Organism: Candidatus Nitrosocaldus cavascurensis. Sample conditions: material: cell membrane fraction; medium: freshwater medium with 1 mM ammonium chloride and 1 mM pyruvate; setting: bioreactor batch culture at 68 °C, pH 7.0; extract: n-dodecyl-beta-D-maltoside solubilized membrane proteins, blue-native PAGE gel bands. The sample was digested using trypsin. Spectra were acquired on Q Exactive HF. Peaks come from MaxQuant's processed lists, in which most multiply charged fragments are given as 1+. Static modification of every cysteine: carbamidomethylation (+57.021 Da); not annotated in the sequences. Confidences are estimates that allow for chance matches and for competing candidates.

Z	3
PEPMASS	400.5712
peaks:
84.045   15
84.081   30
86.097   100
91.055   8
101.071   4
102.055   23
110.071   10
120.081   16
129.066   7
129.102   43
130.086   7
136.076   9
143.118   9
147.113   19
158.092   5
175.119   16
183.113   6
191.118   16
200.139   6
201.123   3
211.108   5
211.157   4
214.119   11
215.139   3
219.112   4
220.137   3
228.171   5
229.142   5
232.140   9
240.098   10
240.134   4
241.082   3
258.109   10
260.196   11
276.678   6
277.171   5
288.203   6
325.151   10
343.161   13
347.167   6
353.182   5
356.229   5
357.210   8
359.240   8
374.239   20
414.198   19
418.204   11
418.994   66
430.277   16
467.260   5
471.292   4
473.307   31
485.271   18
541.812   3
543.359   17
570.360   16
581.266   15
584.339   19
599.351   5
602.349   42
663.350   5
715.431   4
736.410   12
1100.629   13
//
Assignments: 147.113 y1 +K; 260.196 y2 +I; 374.239 y3 +N; 473.307 y4 +V; 602.349 y5 +E; 715.431 y6 +I; 1100.629 y9 +KQE; 228.171 b2 +VK; 356.229 b3 +Q; 485.271 b4 +E; 129.102 y1-18; 130.086 y1-17; 357.210 y3-17; 584.339 y5-18; 541.812 y9-18^2; 467.260 b4-18; 325.151 int. EVN-18; 343.161 int. EVN; 84.045 Imm-E-18; 84.081 Imm-K-17; 86.097 Imm-L/I; 101.071 Imm-Q; 102.055 Imm-E
Peptide call: VKQEIEVNIK (0.99)
Formula: C53H94N14O17 | Mass error: -0.3 ppm | Bonds covered: 9 of 9 | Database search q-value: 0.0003 | Protein match: Fe-S oxidoreductase (NCAV_0726, A0A2K5AQL7) | Taxon: Candidatus Nitrosocaldus | Order not shown by the fragments: none